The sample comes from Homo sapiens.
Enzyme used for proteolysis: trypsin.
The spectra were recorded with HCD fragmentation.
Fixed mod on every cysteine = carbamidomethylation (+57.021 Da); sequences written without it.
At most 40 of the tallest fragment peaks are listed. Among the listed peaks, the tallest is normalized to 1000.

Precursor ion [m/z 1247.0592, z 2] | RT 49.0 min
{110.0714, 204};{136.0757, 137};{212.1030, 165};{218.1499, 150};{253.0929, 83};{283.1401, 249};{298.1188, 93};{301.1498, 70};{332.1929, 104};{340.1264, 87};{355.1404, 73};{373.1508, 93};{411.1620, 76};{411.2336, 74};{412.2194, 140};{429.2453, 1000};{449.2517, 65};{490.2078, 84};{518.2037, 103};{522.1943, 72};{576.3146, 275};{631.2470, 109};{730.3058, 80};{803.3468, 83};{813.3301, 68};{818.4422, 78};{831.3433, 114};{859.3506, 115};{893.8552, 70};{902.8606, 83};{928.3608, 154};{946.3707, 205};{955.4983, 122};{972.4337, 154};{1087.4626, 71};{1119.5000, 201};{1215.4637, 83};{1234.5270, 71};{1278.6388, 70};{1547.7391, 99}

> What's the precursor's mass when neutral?
Taking the proton mass 1.00728 off the m/z and then multiplying by 2 gives 2492.104 Da.

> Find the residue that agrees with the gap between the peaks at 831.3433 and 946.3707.
Here the gap is 115.0274, a match for asparagine (N) with deamidation with its residue mass of 115.0269.

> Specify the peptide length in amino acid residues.
Number of residues: 21.

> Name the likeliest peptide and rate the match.
EWGYASHN(deam)GPDHWHELFPNAK
Assignment confidence: very high
Other candidates: -

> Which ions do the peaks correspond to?
110.07 H immonium; 136.08 Y immonium; 212.10 int. PN; 218.15 y2; 253.09 int. HN(deam); 283.14 int. PNA; 298.12 b2-18; 332.19 y3; 340.13 int. SHN(deam); 355.14 b3-18; 373.15 b3; 411.16 int. ASHN(deam); 411.23 y4-18; 412.22 y4-17; 429.25 y4; 518.20 b4-18; 576.31 y5; 803.35 a7; 813.33 b7-18; 818.44 y7; 831.34 b7; 893.86 b15-18^2+; 902.86 b15^2+; 928.36 b8-18; 946.37 b8; 955.50 y8; 1215.46 b11; 1278.64 y10; 1547.74 y13

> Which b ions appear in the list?
b3, b7, b8, b11 and b15.

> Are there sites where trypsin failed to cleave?
No.